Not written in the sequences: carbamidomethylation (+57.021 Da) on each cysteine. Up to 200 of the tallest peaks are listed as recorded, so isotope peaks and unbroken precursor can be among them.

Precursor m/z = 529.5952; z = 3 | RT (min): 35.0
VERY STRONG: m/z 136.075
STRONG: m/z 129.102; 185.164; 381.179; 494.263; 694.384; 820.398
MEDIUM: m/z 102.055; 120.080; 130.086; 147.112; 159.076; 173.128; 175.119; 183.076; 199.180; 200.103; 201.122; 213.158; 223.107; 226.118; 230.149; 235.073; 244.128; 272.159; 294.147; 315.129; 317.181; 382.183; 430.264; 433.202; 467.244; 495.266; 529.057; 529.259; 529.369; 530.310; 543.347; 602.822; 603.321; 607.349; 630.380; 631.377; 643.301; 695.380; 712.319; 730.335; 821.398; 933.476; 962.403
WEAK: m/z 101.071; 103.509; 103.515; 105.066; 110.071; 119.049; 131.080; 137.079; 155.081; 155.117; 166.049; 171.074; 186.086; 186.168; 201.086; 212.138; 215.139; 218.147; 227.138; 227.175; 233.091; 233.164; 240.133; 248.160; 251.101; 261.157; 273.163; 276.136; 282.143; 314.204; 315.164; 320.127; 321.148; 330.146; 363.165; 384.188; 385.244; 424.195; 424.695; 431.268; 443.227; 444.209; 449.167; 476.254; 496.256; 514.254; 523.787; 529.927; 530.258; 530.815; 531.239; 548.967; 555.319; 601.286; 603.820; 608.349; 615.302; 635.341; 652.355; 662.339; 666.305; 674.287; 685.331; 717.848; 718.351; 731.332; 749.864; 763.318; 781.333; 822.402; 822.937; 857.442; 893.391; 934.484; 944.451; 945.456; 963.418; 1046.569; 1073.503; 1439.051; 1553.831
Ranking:
- AQDKAESYSLISM(+15.99)K	99%
Molecular formula: C67H111N17O25S | Mass error: -1.3 ppm | Source protein: A-kinase anchor protein 3 (AKAP3, O75969) | Residues: 397-410 | Protein's organism: Homo sapiens | Observed mass: 1585.764 Da | Residues the ladder does not order: A1-Q2
Explained peaks: imm. Y 136.075; y3 381.179; y4 494.263; y1-H2O 129.102; y6 694.384; y4-CH4SO 430.264; y6-CH4SO 630.380; y3-CH4SO 317.181; internal SL-CO 173.128; b2 200.103; y5 607.349; y1 147.112; b7 730.335; b2-NH3 183.076; internal SL 201.122; internal LI-CO 199.180; y5-CH4SO 543.347; y2 294.147; internal SY-CO 223.107; b7-H2O 712.319; b6 643.301; y1-NH3 130.086; b9-H2O 962.403; y4 M+1 495.266; imm. E 102.055; internal DK 244.128; internal SM(+15.99) 235.073; y3 M+1 382.183; y2-CH4SO 230.149; b3 315.129; b8 893.391; b5-H2O 496.256; imm. Q 101.071; imm. Y M+1 137.079; internal DKA 315.164; b7 M+1 731.332; b5 514.254; y4-CH4SO M+1 431.268; y5 M+1 608.349; internal LI 227.175; y9 1073.503; b4 443.227; internal SY 251.101; y12-H2O(2+) 685.331; y13-NH3(2+) 749.864; b9-NH3 963.418; y2-H2O 276.136; internal DKAE 444.209; y4-H2O 476.254; y3-H2O 363.165; y7 857.442; internal AE 201.086; internal SY-H2O 233.091

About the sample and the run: Organism of origin: Homo sapiens. Recorded for this sample: material: ejaculated spermatozoa. The peptides come from proteins digested with trypsin. The experiment used HCD for fragmentation.